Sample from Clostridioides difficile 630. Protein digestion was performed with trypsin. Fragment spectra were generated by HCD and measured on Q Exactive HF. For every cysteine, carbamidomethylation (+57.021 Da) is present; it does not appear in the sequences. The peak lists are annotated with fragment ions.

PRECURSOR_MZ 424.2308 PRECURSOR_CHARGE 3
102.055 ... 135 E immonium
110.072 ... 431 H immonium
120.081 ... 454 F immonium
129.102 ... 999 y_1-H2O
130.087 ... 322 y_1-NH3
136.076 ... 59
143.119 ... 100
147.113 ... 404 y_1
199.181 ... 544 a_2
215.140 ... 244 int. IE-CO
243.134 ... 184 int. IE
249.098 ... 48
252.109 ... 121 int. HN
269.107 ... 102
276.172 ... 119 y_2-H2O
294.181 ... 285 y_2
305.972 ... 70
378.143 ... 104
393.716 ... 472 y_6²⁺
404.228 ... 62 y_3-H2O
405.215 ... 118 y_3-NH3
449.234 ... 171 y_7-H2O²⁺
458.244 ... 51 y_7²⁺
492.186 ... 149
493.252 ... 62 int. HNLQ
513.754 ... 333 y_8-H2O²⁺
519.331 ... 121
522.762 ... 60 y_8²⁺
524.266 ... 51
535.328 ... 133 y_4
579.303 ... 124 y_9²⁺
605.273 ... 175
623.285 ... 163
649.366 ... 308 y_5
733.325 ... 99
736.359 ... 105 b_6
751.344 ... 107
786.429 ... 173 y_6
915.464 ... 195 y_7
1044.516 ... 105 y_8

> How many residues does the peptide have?
Residue count: 10.

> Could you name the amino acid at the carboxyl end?
Lysine (K).

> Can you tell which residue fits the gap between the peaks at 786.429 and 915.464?
The spacing comes out at 129.035. That corresponds to glutamate (E), residue mass 129.043.

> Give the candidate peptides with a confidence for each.
  IIEEHNLQFK [confident]

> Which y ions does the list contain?
y1, y2, y4, y5, y6, y7, y8 and y9.